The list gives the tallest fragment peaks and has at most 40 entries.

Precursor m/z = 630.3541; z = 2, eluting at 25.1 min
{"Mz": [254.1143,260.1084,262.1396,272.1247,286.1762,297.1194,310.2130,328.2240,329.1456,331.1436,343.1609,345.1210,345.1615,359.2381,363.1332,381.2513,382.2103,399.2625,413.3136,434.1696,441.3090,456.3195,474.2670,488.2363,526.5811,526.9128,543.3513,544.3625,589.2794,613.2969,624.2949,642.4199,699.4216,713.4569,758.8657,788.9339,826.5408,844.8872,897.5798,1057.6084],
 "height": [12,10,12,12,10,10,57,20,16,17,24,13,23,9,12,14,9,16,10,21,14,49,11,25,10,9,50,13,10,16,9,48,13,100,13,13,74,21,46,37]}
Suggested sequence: TTC(+57.02)ALAVSPLVK
Confidence in the match: confident
Could also be: none found
Modifications: carbamidomethylation on C3
Calculated monoisotopic mass: 1258.6955 Da
Mass error: -1.5 ppm
Cleavages seen: 7 of 11
Source protein: Transcriptional regulator, AraC family (MXAN_2216, Q1DA86)
Location: 99-110
Precursor neutral mass: 1258.694 Da
Fragment matches: 713.4569 y7, 826.5408 y8, 310.2130 internal PLV, 543.3513 y5, 456.3195 y4, 642.4199 y6, 897.5798 y9, 1057.6084 y10, 345.1615 internal C(+57.02)AL, 434.1696 b4, 345.1210 b3-18, 363.1332 b3

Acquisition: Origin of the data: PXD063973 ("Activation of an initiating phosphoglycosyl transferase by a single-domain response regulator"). The sample originates from Myxococcus xanthus DK 1622. Sample details: strain: DK1622 background; material: cells. The sample was digested using trypsin. The mass spectrometer used was Orbitrap Exploris 480, with HCD as the fragmentation method.